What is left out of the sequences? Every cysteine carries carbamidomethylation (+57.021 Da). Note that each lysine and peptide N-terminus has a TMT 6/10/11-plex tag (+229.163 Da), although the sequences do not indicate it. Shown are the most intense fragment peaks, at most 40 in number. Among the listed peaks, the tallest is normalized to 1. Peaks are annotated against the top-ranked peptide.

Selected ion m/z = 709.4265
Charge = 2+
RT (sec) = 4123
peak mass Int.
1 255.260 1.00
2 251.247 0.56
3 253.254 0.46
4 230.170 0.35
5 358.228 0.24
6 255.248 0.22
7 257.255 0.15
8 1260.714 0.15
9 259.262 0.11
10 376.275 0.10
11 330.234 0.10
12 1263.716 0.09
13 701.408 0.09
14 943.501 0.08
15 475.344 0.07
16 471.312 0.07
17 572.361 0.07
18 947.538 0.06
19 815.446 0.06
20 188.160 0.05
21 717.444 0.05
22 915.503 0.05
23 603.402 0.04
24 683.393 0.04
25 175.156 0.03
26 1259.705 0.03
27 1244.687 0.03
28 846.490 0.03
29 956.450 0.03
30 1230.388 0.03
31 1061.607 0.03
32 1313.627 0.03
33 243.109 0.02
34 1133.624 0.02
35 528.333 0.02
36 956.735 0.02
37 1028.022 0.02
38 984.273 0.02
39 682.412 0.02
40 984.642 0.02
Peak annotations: 376.275 [y1 +K]; 475.344 [y2 +V]; 603.402 [y3 +Q]; 717.444 [y4 +N]; 846.490 [y5 +E]; 947.538 [y6 +T]; 358.228 [b1 +Q]; 471.312 [b2 +L]; 572.361 [b3 +T]; 701.408 [b4 +E]; 815.446 [b5 +N]; 943.501 [b6 +Q]; 683.393 [b4-H2O]; 330.234 [a1]; 915.503 [a6]; 230.170 [cleaved tag]
Assignment: QLTENQVK (very strong)
Molecular formula: C56[13C]8H110N14[15N]2O19
Monoisotopic mass: 1416.8342 Da
Precursor error: +3.0 ppm
Matched intensity: 32%
From protein: Serine/threonine-protein phosphatase (MGAL_10B063881, A0A8B6HGT0)
Protein positions: 25-32
Order taken from the database: none

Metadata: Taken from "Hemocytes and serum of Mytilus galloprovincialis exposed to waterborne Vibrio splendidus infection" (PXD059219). Source organism: Mytilus galloprovincialis. Recorded for this sample: run type: fraction series; material: hemocytes; tmt mix: 5 control and 5 Vibrio splendidus infected pools; fraction: high pH fraction 4. Proteins were cut into peptides with trypsin. Analysis was carried out on LTQ Orbitrap Elite.